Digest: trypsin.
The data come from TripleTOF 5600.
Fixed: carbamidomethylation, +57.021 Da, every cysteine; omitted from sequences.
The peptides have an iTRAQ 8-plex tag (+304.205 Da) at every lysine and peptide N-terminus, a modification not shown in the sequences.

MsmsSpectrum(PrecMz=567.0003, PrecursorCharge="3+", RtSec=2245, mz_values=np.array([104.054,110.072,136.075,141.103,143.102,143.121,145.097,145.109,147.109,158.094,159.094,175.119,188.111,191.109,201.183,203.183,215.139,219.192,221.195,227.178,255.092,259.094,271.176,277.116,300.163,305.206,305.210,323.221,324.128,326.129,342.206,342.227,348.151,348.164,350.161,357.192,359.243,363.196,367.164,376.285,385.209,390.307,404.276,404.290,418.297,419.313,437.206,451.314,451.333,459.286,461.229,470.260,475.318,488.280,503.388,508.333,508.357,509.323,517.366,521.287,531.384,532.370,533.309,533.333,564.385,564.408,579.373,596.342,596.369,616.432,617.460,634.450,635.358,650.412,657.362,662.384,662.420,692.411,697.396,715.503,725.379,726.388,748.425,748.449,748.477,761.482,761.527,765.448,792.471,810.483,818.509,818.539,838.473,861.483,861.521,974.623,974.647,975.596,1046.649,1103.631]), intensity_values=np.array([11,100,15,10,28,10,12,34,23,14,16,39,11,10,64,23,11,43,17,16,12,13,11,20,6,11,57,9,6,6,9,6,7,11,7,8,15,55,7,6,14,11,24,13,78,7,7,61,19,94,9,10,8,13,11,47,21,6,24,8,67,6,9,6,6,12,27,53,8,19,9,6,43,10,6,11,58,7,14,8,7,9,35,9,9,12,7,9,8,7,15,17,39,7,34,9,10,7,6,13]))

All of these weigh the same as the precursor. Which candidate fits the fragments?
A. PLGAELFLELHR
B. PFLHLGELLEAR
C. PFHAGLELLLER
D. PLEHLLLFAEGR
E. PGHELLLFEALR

E.

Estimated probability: 0.99
Peak labels:
ion	m/z
imm(H)	110.07
y1-NH3	158.09
y1	175.12
y2-NH3	271.18
cleaved tag	305.21
int(GHE)	324.13
y3	359.24
b4^2	363.20
b2	459.29
y4	488.28
b3	596.34
y5	635.36
b10-H2O^2	697.40
b4	725.38
y6	748.43
b5	838.47
y7	861.52
b7-H2O	1046.65
y9	1103.63